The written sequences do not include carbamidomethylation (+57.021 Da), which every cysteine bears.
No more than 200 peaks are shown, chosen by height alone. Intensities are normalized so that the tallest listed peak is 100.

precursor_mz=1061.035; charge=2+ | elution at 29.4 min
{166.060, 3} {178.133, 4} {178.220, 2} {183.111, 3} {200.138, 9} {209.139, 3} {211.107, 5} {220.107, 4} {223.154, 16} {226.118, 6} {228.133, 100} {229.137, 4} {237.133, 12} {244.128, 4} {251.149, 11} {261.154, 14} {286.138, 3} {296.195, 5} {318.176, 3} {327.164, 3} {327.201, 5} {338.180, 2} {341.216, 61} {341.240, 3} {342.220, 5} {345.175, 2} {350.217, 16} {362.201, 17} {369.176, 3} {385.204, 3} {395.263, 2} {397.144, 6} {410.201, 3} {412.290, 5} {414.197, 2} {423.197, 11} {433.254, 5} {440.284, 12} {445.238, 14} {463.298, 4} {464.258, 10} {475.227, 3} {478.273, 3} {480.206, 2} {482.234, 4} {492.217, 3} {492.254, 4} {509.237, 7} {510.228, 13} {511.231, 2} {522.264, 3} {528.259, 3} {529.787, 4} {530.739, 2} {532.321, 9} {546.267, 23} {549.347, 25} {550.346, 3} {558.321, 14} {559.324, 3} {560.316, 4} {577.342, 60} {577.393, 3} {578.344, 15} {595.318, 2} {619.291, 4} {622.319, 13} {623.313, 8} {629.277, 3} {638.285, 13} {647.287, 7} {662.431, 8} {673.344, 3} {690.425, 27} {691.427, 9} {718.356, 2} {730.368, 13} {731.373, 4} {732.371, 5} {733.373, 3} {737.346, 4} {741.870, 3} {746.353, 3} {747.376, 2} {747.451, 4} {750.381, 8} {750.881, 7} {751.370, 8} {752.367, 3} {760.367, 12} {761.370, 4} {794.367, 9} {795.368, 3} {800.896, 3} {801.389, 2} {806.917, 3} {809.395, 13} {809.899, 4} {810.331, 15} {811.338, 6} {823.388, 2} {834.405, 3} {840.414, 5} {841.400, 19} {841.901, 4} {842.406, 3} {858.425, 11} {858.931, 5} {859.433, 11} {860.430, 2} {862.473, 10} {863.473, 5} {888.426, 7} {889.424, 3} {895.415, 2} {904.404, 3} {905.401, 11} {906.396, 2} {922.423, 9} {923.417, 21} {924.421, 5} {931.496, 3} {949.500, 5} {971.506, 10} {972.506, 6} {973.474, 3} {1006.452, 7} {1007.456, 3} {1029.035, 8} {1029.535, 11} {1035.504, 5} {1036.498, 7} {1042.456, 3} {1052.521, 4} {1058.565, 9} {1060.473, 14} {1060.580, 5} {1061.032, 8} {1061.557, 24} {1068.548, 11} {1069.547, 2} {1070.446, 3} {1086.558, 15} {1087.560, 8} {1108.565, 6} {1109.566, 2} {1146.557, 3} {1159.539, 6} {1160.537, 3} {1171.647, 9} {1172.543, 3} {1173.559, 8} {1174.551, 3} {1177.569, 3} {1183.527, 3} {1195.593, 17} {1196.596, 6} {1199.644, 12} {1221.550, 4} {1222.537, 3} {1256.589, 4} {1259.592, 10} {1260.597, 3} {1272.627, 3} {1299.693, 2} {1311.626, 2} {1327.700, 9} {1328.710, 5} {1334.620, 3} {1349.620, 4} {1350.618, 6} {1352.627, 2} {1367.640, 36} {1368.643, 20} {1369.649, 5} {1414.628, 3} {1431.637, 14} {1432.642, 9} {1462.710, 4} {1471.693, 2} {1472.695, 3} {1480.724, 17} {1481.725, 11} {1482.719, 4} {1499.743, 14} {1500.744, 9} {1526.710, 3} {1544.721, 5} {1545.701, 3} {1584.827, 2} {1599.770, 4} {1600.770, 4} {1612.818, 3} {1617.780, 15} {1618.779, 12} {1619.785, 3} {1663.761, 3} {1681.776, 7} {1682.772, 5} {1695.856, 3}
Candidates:
- INIVHIGDSHIQGDLM[+15.9949]TNK, 99%
Modified residues: oxidation on M16
Bonds covered: 16 of 18
Protein: Peptidoglycan-binding LysM (Fjoh_0246, A5FND2)
Location: 72-90
Species: Flavobacterium johnsoniae
Order taken from the database: I1-N2, N18-K19
Fragment annotation:
228.133,b2
341.216,b3
577.342,b5
1367.640,y13-CH4SO
690.425,b6
549.347,a5
1368.643,y13-CH4SO iso1
841.400,y15(2+)
362.201,y3
1195.593,y11-CH4SO
1480.724,y14-CH4SO
223.154,int. HI-CO
350.217,int. IVH
578.344,b5 iso1
1617.780,y15-CH4SO
1086.558,b10
558.321,y5-CH4SO
445.238,y4-CH4SO
1431.637,y13
261.154,y2
1499.743,b14
730.368,y7-CH4SO
809.395,y15-CH4SO(2+)
622.319,y5
237.133,int. VH
440.284,b4
1618.779,y15-CH4SO iso1
1199.644,b11
905.401,y8-NH3
1068.548,b10-H2O
859.433,y8-CH4SO iso1
1481.725,y14-CH4SO iso1
423.197,int. HIGD
251.149,int. HI
1029.535,precursor-CH4SO(2+) iso1
858.425,y8-CH4SO
464.258,int. NIVH
862.473,b8
1259.592,y11
971.506,y9-CH4SO
1327.700,b12
794.367,y7
1432.642,y13 iso1
1171.647,a11
922.423,y8
691.427,b6 iso1
200.138,a2
1058.565,a10
1500.744,b14 iso1
1087.560,b10 iso1
1029.035,precursor-CH4SO(2+)
1061.032,precursor(2+)
662.431,a6
750.381,b14(2+)
509.237,y4
750.881,b14(2+) iso1
1681.776,y15
1196.596,y11-CH4SO iso1
397.144,int. GDSH
1108.565,y10-CH4SO
972.506,y9-CH4SO iso1
327.201,int. NIV
863.473,b8 iso1
1035.504,y9
1544.721,y14
412.290,a4
342.220,b3 iso1
211.107,b2-NH3
1328.710,b12 iso1
1369.649,y13-CH4SO iso2
1682.772,y15 iso1
949.500,b9
747.451,b7
229.137,b2 iso1
841.901,y15(2+) iso1
560.316,b5-NH3
244.128,y2-NH3
737.346,y6
1052.521,precursor-NH3(2+)
731.373,y7-CH4SO iso1
463.298,int. IVHI
1482.719,y14-CH4SO iso2
809.899,y15-CH4SO(2+) iso1
1612.818,b15
673.344,y6-CH4SO
1619.785,y15-CH4SO iso2
209.139,int. VH-CO
741.870,b14-NH3(2+)
1260.597,y11 iso1
492.217,y4-NH3
1663.761,y15-H2O
842.406,y15(2+) iso2
550.346,a5 iso1
806.917,b15(2+)
795.368,y7 iso1
1414.628,y13-NH3
559.324,y5-CH4SO iso1
1526.710,y14-H2O
286.138,int. IGD
904.404,y8-H2O
931.496,b9-H2O
1069.547,b10-H2O iso1
1109.566,y10-CH4SO iso1
338.180,int. SHI
860.430,y8-CH4SO iso2
414.197,int. IQGD
906.396,y8-NH3 iso1
345.175,y3-NH3

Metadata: Sample species: Flavobacterium johnsoniae UW101. Conditions of this sample: strain: UW101; material: soluble fraction; extract: SDS-PAGE gel bands, trypsin digest. Protease used: trypsin. What were the spectra measured on? Orbitrap Fusion Lumos.